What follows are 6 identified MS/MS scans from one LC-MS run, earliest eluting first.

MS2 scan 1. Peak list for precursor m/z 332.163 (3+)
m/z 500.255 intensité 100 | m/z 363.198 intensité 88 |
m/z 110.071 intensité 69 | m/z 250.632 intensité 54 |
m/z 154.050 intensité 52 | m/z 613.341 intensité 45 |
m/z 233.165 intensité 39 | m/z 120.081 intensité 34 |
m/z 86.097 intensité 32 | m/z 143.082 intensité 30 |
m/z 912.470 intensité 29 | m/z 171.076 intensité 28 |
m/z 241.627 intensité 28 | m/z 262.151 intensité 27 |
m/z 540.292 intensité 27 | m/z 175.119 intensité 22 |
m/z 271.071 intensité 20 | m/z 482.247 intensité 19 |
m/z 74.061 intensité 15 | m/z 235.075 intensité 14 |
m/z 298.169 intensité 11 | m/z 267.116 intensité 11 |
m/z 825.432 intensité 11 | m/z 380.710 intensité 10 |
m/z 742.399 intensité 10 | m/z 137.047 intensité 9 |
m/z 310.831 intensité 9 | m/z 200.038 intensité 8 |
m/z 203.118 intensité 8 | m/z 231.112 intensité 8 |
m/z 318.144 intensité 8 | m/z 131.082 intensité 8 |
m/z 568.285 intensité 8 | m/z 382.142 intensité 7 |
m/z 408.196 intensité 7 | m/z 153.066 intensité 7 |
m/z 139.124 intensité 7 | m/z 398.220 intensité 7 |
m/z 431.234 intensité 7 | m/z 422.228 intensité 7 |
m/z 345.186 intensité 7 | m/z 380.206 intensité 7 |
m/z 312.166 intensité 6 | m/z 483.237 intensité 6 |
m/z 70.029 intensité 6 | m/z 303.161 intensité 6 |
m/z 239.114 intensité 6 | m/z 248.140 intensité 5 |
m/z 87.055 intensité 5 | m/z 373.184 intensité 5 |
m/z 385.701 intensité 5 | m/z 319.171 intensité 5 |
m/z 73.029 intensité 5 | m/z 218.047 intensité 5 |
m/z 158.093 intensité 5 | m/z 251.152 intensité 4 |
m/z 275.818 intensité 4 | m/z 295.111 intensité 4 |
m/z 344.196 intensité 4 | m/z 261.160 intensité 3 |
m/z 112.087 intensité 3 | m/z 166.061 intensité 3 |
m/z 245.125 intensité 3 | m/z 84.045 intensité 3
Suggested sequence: SM(ox)FIHTSR
Reliability: 0.99
Mods: oxidation on M2 | Monoisotopic mass: 993.4702 Da
Explained peaks: T immonium 74.061; L/I immonium 86.097; H immonium 110.071; R-NH3 immonium 112.087; F immonium 120.081; y1-NH3 158.093; b2-CH4SO 171.076; y1 175.119; FI-CO internal 233.165; b2 235.075; HT internal 239.114; y4-H2O 2+ 241.627; y2-NH3 245.125; y4 2+ 250.632; IH internal 251.152; FI internal 261.160; y2 262.151; M(ox)F-CO internal 267.116; M(ox)F internal 295.111; y5-H2O 2+ 298.169; precursor-CH4SO 3+ 310.831; b3-CH4SO 318.144; y3-H2O 345.186; y3 363.198; y6 2+ 380.710; b3 382.142; FIH internal 398.220; M(ox)FI internal 408.196; y4-H2O 482.247; y4 500.255; b5-CH4SO 568.285; y5 613.341; y6-H2O 742.399

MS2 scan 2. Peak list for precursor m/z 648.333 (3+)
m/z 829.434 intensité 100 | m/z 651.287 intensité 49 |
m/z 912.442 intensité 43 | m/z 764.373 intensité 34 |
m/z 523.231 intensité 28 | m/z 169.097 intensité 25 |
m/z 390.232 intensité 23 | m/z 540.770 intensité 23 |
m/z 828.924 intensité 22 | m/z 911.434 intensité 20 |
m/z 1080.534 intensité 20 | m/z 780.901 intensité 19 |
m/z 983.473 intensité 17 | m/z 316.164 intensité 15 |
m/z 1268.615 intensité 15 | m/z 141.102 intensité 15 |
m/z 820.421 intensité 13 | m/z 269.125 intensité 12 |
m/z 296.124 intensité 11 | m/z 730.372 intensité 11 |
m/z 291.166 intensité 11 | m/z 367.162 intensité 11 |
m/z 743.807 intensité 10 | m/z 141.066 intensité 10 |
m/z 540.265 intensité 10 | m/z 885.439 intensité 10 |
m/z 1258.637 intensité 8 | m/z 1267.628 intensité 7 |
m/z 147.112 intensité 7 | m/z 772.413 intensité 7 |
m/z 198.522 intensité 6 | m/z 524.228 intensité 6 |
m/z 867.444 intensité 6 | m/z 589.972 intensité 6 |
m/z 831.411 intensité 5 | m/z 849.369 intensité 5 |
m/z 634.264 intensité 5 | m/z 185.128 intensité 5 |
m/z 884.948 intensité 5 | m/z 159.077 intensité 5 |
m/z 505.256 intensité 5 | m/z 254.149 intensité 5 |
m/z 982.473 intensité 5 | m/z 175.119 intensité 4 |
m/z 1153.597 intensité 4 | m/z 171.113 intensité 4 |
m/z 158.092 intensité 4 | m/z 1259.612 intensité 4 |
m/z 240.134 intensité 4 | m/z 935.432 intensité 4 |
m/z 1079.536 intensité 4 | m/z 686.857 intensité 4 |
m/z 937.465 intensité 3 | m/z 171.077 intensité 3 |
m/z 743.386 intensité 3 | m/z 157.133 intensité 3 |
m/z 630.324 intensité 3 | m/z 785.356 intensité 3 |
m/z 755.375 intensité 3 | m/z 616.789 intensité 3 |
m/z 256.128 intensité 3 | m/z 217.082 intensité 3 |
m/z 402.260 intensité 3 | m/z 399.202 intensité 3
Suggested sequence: ASQPTSISERNPGIDVGSK
Reliability: 0.99
Mods: none | Monoisotopic mass: 1941.9756 Da
Explained peaks: b2-H2O 141.066; y1 147.112; b2 159.077; b3-H2O 269.125; y3 291.166; b4-NH3 367.162; y4 390.232; y5 505.256; y8-NH3 755.375; y8 772.413; y16-NH3 2+ 820.421; y16 2+ 828.924; y11-H2O 1153.597; y12 1258.637; b12 1268.615

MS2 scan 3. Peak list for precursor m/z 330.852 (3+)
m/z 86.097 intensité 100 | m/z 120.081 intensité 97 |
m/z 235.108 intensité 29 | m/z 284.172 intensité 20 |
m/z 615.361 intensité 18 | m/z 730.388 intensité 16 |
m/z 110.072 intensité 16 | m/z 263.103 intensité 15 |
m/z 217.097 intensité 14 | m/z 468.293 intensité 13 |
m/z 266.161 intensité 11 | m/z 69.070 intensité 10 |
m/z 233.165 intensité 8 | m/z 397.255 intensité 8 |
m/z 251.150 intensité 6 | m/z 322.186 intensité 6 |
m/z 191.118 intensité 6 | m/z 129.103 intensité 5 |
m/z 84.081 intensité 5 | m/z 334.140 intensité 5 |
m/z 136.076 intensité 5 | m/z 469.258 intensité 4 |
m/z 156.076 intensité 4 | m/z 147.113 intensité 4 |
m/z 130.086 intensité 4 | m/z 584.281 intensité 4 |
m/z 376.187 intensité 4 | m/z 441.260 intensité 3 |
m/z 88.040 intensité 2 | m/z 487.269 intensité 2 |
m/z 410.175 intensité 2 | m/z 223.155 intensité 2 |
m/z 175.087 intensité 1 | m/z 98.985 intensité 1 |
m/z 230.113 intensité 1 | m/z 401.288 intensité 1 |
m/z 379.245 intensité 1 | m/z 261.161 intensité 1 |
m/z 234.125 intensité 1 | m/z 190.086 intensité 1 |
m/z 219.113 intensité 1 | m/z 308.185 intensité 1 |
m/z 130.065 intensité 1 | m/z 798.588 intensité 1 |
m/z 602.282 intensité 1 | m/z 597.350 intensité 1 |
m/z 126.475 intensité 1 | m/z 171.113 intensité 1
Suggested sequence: IFDFALHK
Reliability: 0.99
Mods: none | Monoisotopic mass: 989.5335 Da
Explained peaks: K-NH3 immonium 84.081; L/I immonium 86.097; D immonium 88.040; H immonium 110.072; F immonium 120.081; y1-H2O 129.103; y1-NH3 130.086; y1 147.113; FA-CO internal 191.118; FA internal 219.113; LH-CO internal 223.155; a2 233.165; FD-CO internal 235.108; LH internal 251.150; b2 261.161; FD internal 263.103; y2-H2O 266.161; y2 284.172; y5 2+ 308.185; ALH internal 322.186; DFA internal 334.140; b3 376.187; y3-H2O 379.245; y3 397.255; y4 468.293; FALH internal 469.258; y5 615.361; y6 730.388

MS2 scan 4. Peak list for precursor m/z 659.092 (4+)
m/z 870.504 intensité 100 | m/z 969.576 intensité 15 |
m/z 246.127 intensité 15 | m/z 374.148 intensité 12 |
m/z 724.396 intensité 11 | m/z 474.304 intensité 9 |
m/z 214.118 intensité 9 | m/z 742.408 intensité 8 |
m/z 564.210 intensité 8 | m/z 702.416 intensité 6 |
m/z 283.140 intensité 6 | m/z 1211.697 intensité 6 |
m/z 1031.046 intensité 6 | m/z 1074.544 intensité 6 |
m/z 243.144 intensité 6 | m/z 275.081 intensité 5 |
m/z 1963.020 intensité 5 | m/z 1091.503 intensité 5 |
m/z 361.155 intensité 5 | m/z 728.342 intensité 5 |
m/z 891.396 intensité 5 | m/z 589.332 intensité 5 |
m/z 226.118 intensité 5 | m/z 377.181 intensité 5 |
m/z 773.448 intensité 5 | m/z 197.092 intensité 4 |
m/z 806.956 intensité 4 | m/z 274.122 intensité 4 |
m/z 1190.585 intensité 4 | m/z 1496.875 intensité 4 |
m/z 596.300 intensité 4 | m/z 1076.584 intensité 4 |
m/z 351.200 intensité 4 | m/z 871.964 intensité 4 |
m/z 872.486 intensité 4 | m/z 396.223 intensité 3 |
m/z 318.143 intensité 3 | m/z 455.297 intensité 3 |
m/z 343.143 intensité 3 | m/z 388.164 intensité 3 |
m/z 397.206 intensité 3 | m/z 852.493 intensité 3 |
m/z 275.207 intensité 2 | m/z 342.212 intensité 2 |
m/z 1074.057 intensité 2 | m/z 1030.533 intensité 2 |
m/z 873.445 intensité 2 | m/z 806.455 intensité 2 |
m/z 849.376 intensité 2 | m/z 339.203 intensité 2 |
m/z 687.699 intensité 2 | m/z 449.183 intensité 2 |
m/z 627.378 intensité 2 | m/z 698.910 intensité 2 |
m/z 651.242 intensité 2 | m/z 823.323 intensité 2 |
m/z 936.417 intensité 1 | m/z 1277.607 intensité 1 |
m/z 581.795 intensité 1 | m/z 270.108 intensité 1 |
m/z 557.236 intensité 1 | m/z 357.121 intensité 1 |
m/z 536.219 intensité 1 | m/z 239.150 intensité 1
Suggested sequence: VNC(cam)ISPGYMDTALNKVPALDAQKK
Reliability: 0.99
Mods: carbamidomethylation on C3 | Monoisotopic mass: 2632.3353 Da
Explained peaks: b2-NH3 197.092; b2 214.118; NK internal 243.144; C(cam)I-CO internal 246.127; C(cam)I internal 274.122; NC(cam) internal 275.081; y2 275.207; PGY internal 318.143; NKV internal 342.212; C(cam)IS-H2O internal 343.143; b3-NH3 357.121; C(cam)IS internal 361.155; b3 374.148; NC(cam)I internal 388.164; PALD internal 397.206; PGYM internal 449.183; LNKV internal 455.297; y4 474.304; b5-NH3 557.236; PGYMD internal 564.210; y5 589.332; PALDAQ internal 596.300; y6 702.416; b7 728.342; y7 773.448; y15 2+ 806.455; y8-H2O 852.493; y8 870.504; y16 2+ 871.964; b8 891.396; y9 969.576; y19 2+ 1030.533; y20 2+ 1074.057; y11 1211.697; y14 1496.875; y18 1963.020

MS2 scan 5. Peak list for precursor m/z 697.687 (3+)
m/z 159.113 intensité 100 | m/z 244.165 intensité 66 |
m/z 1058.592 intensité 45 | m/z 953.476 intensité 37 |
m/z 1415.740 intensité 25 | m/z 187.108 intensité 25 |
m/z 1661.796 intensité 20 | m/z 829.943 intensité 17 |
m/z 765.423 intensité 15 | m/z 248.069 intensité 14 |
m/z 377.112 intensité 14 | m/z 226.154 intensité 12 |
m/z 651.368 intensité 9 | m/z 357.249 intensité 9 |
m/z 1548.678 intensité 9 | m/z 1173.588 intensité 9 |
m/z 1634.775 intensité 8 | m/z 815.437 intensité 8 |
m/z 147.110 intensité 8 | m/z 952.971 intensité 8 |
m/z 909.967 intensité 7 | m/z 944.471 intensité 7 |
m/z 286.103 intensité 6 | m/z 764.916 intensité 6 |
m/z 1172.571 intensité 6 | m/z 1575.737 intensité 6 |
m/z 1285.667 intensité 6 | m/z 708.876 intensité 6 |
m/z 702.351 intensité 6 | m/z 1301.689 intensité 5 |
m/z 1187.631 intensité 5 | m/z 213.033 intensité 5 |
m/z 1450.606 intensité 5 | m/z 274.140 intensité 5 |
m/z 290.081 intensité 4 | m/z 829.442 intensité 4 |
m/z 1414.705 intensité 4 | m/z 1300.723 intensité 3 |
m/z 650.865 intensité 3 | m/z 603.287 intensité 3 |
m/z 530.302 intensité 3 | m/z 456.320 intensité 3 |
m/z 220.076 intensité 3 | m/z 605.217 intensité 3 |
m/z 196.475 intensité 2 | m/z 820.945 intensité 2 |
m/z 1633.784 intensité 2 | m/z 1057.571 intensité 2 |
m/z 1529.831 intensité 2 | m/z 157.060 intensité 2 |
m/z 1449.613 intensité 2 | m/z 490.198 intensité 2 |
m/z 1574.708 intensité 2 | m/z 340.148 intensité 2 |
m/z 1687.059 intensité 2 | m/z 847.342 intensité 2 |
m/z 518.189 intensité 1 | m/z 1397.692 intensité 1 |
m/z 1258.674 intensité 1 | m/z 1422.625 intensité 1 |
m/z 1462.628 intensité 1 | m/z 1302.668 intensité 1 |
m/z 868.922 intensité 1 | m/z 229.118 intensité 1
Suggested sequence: SVSC(cam)ELDLEPGRYEVLPK
Reliability: 0.99
Mods: carbamidomethylation on C4 | Monoisotopic mass: 2090.0354 Da
Explained peaks: y1 147.110; a2 159.113; b2 187.108; SC(cam)-CO internal 220.076; y2-H2O 226.154; LD internal 229.118; y2 244.165; SC(cam) internal 248.069; b3 274.140; C(cam)E internal 290.081; y3 357.249; SC(cam)E internal 377.112; y4 456.320; SC(cam)EL internal 490.198; C(cam)ELD internal 518.189; PGRYE internal 603.287; y11 2+ 650.865; PGRYEV internal 702.351; y13 2+ 764.916; y14-NH3 2+ 820.945; y14 2+ 829.442; y16-NH3 2+ 944.471; y16 2+ 952.971; y9 1058.592; y10 1187.631; y11 1300.723; y12 1415.740

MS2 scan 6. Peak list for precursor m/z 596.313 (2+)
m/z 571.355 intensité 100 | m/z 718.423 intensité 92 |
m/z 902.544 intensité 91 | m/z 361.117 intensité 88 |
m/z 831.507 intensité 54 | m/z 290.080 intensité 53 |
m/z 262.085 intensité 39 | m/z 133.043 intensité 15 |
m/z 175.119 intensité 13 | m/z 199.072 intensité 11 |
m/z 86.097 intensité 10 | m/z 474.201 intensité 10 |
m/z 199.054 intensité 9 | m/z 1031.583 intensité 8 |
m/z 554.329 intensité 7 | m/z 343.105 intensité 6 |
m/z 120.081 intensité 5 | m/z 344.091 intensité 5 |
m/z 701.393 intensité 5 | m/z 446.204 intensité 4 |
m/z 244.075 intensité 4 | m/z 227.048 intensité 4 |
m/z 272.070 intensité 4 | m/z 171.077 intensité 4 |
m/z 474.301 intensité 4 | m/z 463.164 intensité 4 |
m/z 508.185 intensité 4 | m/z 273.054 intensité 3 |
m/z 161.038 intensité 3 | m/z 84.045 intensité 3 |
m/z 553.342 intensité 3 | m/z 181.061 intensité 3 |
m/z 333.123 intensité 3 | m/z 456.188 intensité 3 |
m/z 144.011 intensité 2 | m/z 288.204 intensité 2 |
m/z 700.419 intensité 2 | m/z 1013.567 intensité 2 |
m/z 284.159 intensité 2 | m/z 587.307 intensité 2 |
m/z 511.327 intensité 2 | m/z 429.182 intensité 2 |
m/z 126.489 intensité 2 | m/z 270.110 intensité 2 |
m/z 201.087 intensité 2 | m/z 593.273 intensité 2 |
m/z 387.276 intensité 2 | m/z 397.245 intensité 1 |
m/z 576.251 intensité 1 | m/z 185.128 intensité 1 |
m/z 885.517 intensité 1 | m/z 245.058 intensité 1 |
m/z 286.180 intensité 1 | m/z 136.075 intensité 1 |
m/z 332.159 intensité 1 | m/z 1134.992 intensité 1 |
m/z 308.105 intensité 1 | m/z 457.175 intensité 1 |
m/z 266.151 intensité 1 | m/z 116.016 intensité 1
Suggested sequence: C(cam)EALFPSVLR
Reliability: 0.99
Mods: carbamidomethylation on C1 | Monoisotopic mass: 1190.6118 Da
Explained peaks: E-H2O immonium 84.045; L/I immonium 86.097; F immonium 120.081; a1 133.043; y1 175.119; AL internal 185.128; EA internal 201.087; a2 262.085; PSV-H2O internal 266.151; b2-H2O 272.070; PSV internal 284.159; y5 2+ 286.180; y2 288.204; b2 290.080; FPS internal 332.159; a3 333.123; b3-H2O 343.105; b3 361.117; PSVL internal 397.245; a4 446.204; b4-H2O 456.188; b4 474.201; y4 474.301; y5-H2O 553.342; y5-NH3 554.329; y5 571.355; precursor-H2O 2+ 587.307; y6-H2O 700.419; y6-NH3 701.393; y6 718.423; y7 831.507; y8-NH3 885.517; y8 902.544; y9-H2O 1013.567; y9 1031.583

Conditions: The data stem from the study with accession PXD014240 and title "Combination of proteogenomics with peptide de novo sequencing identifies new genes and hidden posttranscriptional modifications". Organism of origin: Sordaria macrospora. Proteins were proteolysed with trypsin.